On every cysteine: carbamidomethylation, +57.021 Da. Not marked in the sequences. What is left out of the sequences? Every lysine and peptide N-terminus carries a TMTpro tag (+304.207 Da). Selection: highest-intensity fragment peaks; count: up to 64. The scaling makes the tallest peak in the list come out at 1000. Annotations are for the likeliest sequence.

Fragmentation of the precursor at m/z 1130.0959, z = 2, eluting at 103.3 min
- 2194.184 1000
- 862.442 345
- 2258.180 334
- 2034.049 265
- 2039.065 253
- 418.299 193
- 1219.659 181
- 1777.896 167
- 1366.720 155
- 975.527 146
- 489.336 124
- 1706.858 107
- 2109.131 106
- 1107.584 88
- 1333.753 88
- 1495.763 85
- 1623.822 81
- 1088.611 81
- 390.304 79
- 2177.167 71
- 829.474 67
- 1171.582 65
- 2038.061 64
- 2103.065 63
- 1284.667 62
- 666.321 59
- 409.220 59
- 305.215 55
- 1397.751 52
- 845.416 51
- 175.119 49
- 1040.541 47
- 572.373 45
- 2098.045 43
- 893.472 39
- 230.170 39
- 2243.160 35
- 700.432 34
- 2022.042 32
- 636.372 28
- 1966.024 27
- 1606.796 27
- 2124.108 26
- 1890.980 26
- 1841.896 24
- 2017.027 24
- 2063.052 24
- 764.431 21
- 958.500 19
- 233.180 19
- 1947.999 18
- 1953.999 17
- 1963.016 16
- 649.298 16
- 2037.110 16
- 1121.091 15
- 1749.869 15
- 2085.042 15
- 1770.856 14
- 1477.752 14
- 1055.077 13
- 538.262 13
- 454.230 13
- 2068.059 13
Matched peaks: {"y1": 175.119, "y3": 409.220, "y4": 538.262, "y6": 666.321, "y8": 862.442, "y9": 975.527, "y10": 1088.611, "y11": 1219.659, "y12": 1366.720, "y13": 1495.763, "y14": 1623.822, "y15": 1770.856, "y16": 1841.896, "b1": 418.299, "b2": 489.336, "b3": 636.372, "b4": 764.431, "b5": 893.472, "b6": 1040.541, "b7": 1171.582, "b8": 1284.667, "b9": 1397.751, "y6-NH3": 649.298, "y8-NH3": 845.416, "y9-NH3": 958.500, "y14-NH3": 1606.796, "y15-CH4SO": 1706.858, "y16-CH4SO": 1777.896, "b3-CH4SO": 572.373, "b4-CH4SO": 700.432, "b5-CH4SO": 829.474, "b7-CH4SO": 1107.584, "b9-CH4SO": 1333.753, "b16-NH3": 2068.059, "a1": 390.304, "prec-H2O²⁺": 1121.091, "internal-PVGAE": 454.230, "whole tag": 305.215}
Potential peptides:
1) LAM[Oxidation]QEFMILPVGAESFR - very strong
Elemental formula: C96[13C]7H164N22[15N]2O28S2 | Cleavages seen: 13 of 16 | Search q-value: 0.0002 | Protein match: Gamma-enolase (Eno2, P07323) | Measured neutral mass: 2258.177 Da | Order not shown by the fragments: P10-V11, G12-A13, S15-F16

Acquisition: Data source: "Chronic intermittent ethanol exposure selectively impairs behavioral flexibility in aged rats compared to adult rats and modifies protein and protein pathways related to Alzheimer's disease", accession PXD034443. Organism: Rattus norvegicus. Conditions of this sample: material: hippocampus; time: young adult (8 weeks old at start); tmt mix: ethanol gavage and water gavage rats; fraction: 9. Proteolysis was carried out with trypsin. Instrument of acquisition: Q Exactive HF.